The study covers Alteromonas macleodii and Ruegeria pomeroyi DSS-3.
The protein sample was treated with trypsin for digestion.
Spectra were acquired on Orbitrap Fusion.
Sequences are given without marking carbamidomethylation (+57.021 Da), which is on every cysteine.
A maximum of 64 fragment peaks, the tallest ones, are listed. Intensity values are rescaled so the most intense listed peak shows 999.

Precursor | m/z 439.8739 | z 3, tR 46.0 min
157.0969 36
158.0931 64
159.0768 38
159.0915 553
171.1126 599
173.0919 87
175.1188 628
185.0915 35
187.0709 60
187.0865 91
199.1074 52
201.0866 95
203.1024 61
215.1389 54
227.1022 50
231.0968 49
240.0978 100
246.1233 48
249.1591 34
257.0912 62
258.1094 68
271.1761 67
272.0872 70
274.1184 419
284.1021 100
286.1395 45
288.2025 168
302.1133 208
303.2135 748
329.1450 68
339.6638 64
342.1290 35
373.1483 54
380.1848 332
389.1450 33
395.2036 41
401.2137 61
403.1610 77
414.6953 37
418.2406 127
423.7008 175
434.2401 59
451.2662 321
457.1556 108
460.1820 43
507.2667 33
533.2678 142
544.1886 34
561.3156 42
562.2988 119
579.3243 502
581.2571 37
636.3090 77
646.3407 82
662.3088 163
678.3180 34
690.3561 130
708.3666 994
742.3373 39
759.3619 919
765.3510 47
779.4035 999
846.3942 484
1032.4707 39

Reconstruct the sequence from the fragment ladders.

With a charge of 3+, the precursor at m/z 439.8739 amounts to 1316.600 Da as a neutral molecule.

y series read C-terminus first; origin at water plus a proton (19.018):
y1 175.1188: +156.1010 = R
y2 303.2135: +128.0947 = K
y3 418.2406: +115.0271 = D
y4 533.2678: +115.0272 = D
y5 662.3088: +129.0410 = E
y6 759.3619: +97.0531 = P
y7 846.3942: +87.0323 = S
y8 1032.4707: +186.0765 = W
Last y ion to whole peptide (MH+): 285.14 = a gap consistent with E + R, or V + W

Here is the b series, read from the N-terminus and starting from a proton (1.007):
b2 171.1126: +170.1053 = a gap consistent with A + V, or G + L/I
b3 286.1395: +115.0269 = D

Putting the steps together: <170.1053>DWSPEDDKR. This is not a full sequence.

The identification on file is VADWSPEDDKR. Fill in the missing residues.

170.1053: VA, 170.106 by calculation
The peptide's calculated mass is 1316.600 Da.

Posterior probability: 99%
Marked peaks: SP-CO internal (157.10), y1-NH3 (158.09), AD-CO internal (159.08), imm. W (159.09), b2 (171.11), y1 (175.12), SP internal (185.09), AD internal (187.07), PE-CO internal (199.11), PE internal (227.10), WS-CO internal (246.12), WS internal (274.12), b3 (286.14), DW internal (302.11), y2 (303.21), PED internal (342.13), ADW internal (373.15), y6²⁺ (380.18), DWS internal (389.15), y3-NH3 (401.21), y7-H2O²⁺ (414.70), y3 (418.24), y7²⁺ (423.70), PEDD internal (457.16), ADWS internal (460.18), y4 (533.27), y5 (662.31), y6-NH3 (742.34), y6 (759.36), y7 (846.39), y8 (1032.47)
Likely co-fragmented peptide: VAEQYLR/2 at m/z 439.74, with y2 (288.20), y3 (451.27), y4 (579.32), y5 (708.37), y6 (779.40)